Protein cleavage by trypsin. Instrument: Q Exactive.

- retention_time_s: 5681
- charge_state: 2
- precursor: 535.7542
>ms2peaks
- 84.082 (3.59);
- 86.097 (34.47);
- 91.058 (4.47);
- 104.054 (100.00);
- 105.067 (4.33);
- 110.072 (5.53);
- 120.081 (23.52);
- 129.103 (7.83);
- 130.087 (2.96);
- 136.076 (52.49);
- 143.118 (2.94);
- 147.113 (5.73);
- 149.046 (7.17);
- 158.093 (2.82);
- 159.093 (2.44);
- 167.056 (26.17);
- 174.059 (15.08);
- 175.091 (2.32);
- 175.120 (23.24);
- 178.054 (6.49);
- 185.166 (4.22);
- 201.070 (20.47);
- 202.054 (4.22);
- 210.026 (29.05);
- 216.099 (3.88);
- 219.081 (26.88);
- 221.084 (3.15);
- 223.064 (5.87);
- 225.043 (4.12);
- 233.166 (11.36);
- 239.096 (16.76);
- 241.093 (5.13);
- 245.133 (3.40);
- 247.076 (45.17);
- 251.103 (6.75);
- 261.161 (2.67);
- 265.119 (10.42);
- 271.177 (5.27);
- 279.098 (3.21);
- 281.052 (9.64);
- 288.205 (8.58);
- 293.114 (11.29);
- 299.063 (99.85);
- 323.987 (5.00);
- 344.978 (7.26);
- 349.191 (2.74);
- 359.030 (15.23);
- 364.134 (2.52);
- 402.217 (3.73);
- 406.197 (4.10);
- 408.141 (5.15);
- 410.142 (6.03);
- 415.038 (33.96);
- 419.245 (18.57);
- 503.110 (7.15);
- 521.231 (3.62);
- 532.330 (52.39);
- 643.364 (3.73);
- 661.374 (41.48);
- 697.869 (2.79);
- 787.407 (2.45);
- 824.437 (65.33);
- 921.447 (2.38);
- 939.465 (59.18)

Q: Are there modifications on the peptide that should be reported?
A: None.

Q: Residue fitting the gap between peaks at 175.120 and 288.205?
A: The match is leucine or isoleucine (L/I): gap 113.085, residue mass 113.084.

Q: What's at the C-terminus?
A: Arginine, written R.

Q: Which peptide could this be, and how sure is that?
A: MDYELMLR
Conf.: secure, 99%

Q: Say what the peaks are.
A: 86.097 -> Imm-L/I; 104.054 -> Imm-M; 136.076 -> Imm-Y; 158.093 -> y1-NH3; 175.120 -> y1; 219.081 -> a2; 245.133 -> internal LM; 247.076 -> b2; 251.103 -> internal DY-CO; 265.119 -> internal YE-CO; 271.177 -> y2-NH3; 279.098 -> internal DY; 288.205 -> y2; 293.114 -> internal YE; 402.217 -> y3-NH3; 406.197 -> internal YEL; 408.141 -> internal DYE; 410.142 -> b3; 419.245 -> y3; 532.330 -> y4; 643.364 -> y5-H2O; 661.374 -> y5; 824.437 -> y6; 921.447 -> y7-H2O; 939.465 -> y7

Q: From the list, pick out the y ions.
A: y1, y2, y3, y4, y5, y6 and y7.

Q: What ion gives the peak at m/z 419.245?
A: m/z 419.245 is assigned as y3, that is, the last 3 residues (MLR), charge 1+.

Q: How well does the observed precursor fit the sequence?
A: We calculate m/z 535.7541, so the error is +0.2 ppm.

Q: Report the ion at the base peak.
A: m/z 104.054 is assigned as Imm-M, that is, the immonium ion of methionine.